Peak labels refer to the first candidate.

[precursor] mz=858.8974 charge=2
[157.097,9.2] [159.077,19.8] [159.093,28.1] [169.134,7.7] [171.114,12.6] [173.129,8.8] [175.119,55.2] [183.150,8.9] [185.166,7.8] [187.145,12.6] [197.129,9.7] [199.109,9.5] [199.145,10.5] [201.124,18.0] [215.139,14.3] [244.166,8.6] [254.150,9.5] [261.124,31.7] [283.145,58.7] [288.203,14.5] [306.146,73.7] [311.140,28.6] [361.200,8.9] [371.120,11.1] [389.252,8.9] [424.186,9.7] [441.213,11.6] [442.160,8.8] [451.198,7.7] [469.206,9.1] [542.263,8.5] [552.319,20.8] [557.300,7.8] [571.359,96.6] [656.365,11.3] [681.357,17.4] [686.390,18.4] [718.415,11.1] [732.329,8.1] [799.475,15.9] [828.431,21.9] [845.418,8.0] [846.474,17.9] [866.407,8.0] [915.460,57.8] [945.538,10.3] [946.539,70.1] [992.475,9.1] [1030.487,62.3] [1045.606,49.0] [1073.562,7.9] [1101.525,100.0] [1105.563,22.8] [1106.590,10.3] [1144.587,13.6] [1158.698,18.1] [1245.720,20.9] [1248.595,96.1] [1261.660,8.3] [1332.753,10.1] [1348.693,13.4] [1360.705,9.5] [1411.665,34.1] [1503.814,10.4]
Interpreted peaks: y1 +R at 175.119, y2 +I at 288.203, y3 +T at 389.252, y4 +Y at 552.319, y5 +E at 681.357, y6 +F at 828.431, y7 +S at 915.460, y8 +D at 1030.487, y9 +A at 1101.525, y10 +F at 1248.595, y11 +Y at 1411.665, b2 +SA at 159.077, b3 +F at 306.146, b4 +Y at 469.206, y9-H2O++ at 542.263, b4-H2O at 451.198, a4 at 441.213, int TI-CO at 187.145, int TI-H2O at 197.129, int TI at 215.139, int FY-CO at 283.145, int FY at 311.140
Interpretation: SAFYFADSFEYTIR - 0.99
Formula: C82H109N17O24 | Error: -1.7 ppm | Bond coverage: 12 of 13 | Protein match: Regucalcin (101745537, A0A8R2AL58) | Protein positions: 179-192 | Order not shown by the fragments: S1-A2

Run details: Sample origin: Bombyx mori. Sample details: material: whole animal; time: pupa, day 3 post-pupation; stage: pupa. Protease used: trypsin. Peptides were fragmented with HCD and the spectra were recorded on Orbitrap Exploris 480.